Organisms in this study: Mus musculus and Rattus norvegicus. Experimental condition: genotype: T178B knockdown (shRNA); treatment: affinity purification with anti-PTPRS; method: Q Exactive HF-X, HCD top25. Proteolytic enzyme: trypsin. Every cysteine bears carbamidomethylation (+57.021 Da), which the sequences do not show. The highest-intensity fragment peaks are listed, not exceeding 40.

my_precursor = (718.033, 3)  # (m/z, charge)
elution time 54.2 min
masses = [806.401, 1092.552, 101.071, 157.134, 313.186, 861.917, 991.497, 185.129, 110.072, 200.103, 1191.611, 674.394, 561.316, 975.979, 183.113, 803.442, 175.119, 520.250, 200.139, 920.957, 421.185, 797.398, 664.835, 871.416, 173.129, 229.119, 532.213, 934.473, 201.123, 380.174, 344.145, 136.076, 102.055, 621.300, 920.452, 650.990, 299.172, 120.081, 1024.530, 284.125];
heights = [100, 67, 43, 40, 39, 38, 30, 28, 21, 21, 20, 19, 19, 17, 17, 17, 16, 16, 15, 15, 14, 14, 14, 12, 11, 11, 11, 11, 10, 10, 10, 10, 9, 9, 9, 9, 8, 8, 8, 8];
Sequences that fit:
- LAQVEPGEHVTGMELE(-18.01)FKR [strong]
Formula: C95H150N26O29S
Cleavages seen: 12 of 18
Order not shown by the fragments: L1-A2, V4-E5, P6-E8, E16-K18
Annotation: immonium Q at 101.071 | immonium E at 102.055 | immonium H at 110.072 | immonium F at 120.081 | a2 at 157.134 | int(VT-CO) at 173.129 | y1 at 175.119 | int(VT-H2O) at 183.113 | b2 at 185.129 | int(AQ) at 200.103 | int(VT) at 201.123 | int(VE) at 229.119 | int(EPG) at 284.125 | int(AQV) at 299.172 | b3 at 313.186 | int(PGEH) at 421.185 | int(PGEHV) at 520.250 | y4 at 561.316 | int(PGEHVT) at 621.300 | y11^2 at 664.835 | y5 at 674.394 | y14-H2O^2 at 797.398 | y6 at 803.442 | y14^2 at 806.401 | y15-H2O^2 at 861.917 | y16^2 at 920.452 | y16^2 isotope at 920.957 | y7 at 934.473 | y17-NH3^2 at 975.979 | y8 at 991.497 | y9 at 1092.552 | y10 at 1191.611